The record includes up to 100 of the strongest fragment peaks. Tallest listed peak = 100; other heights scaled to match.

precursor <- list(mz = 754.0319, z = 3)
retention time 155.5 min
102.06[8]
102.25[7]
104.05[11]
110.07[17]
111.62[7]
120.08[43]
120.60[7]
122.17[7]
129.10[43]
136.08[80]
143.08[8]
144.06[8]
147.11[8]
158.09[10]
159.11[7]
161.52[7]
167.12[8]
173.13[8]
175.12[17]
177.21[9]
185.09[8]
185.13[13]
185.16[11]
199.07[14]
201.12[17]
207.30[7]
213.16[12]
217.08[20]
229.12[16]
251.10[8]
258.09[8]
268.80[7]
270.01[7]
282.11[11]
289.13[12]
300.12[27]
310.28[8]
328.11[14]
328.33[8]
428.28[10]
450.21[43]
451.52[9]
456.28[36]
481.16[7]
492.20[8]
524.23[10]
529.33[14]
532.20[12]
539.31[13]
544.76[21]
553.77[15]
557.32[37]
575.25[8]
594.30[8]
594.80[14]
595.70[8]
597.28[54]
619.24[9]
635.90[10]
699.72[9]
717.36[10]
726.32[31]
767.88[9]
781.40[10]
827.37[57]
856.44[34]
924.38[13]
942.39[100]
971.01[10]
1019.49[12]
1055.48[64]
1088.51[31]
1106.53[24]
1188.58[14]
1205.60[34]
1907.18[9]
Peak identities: y1+ 175.12; y4+ 450.21; y5+ 597.28; y6+ 726.32; y7+ 827.37; y8+ 942.39; y9+ 1055.48; b4+ 456.28; b5+ 557.32; b8+ 856.44; b9+ 1019.49; b10+ 1106.53; b10++ 553.77; b11+ 1205.60; b13++ 717.36; b14++ 767.88; y1-NH3+ 158.09; y2-NH3+ 289.13; y8-H2O+ 924.38; b5-H2O+ 539.31; b10-H2O+ 1088.51; b10-H2O++ 544.76; b11-NH3+ 1188.58; b11-H2O++ 594.30; b11-NH3++ 594.80; a4+ 428.28; a5+ 529.33; int VT-CO 173.13; int PS 185.09; int VL-CO 185.16; int DT-H2O 199.07; int VT 201.12; int VL 213.16; int DT 217.08; int ID 229.12; int YS 251.10; int PSN[Deamidated]-H2O 282.11; int PSN[Deamidated] 300.12; immonium E 102.06; immonium M 104.05; immonium F 120.08; immonium Y 136.08
Best match: KIDVTPSN[Deamidated]YSVLDTEFGSMR - 95%
Modified residues: deamidation on N8
Theoretical neutral mass: 2259.0729 Da
Error: +0.4 ppm
Intensity explained: 76%
Backbone bonds with an ion: 12 of 19
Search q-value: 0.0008
Measured neutral mass: 2259.074 Da
Residues whose order the peaks leave open: K1-V4, P6-N8, G17-M19

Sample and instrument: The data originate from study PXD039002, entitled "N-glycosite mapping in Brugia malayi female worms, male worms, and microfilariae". Material from Brugia malayi was analysed. Sample details: material: whole worms; time: adult male; treatment: PNGase F deglycosylation in 18O water; extract: total tryptic peptides (no enrichment). The proteins had been digested by trypsin. The experiment used Q Exactive as its mass spectrometer.